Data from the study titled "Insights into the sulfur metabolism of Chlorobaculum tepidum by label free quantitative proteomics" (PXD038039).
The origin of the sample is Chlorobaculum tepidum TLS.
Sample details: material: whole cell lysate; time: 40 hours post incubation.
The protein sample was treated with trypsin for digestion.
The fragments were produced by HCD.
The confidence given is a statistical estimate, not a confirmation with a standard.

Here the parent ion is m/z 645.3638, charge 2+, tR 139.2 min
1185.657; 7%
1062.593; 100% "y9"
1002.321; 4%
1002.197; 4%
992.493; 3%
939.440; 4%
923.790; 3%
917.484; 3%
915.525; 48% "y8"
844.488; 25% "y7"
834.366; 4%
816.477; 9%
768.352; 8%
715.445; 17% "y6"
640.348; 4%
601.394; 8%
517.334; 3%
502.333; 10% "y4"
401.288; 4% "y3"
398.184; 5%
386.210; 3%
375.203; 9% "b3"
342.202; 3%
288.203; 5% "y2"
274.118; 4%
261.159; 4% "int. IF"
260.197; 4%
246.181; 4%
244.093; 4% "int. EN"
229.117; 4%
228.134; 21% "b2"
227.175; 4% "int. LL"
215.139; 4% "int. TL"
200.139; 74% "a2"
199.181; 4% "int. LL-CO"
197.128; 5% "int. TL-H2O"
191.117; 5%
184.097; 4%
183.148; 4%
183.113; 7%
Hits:
1. NIFAENVTLLR (firm)
PTMs: none
Chemical formula: C58H96N16O17
Error: -0.7 ppm
Backbone bonds with an ion: 7 of 10
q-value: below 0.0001
Measured neutral mass: 1288.713 Da